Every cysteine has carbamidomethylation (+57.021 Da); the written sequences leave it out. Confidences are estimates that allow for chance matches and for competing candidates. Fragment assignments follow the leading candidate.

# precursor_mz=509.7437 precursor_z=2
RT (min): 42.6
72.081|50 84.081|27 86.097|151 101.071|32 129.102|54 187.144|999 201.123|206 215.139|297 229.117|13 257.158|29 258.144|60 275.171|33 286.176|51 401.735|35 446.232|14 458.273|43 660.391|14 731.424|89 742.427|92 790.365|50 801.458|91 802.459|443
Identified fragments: {"y(4)": 446.23, "y(7)": 790.37, "b(2)": 229.12, "a(2)": 201.12, "imm(L/I)": 86.10}
Candidates, best first: {"DLNTEEAAR": "90%"}
Modifications: none; Elemental formula: C40H67N13O18; Monoisotopic mass: 1017.4727 Da; Explained intensity: 15%; Cleavages seen: 2 of 8; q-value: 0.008; From protein: tRNA pseudouridine synthase D (truD, Q88MF2); Protein positions: 53-61

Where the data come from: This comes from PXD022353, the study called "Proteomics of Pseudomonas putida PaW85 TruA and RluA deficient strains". Sample from Pseudomonas putida KT2440. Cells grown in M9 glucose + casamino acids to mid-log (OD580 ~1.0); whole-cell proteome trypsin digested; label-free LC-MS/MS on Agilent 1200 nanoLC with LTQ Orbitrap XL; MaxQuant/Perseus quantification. Recorded for this sample: strain: PaW85 (KT2440 isogenic); material: whole cells; genotype: rluA deletion; medium: M9 glucose + casamino acids; time: mid-log phase. The digesting enzyme was trypsin. The instrument used was LTQ Orbitrap XL.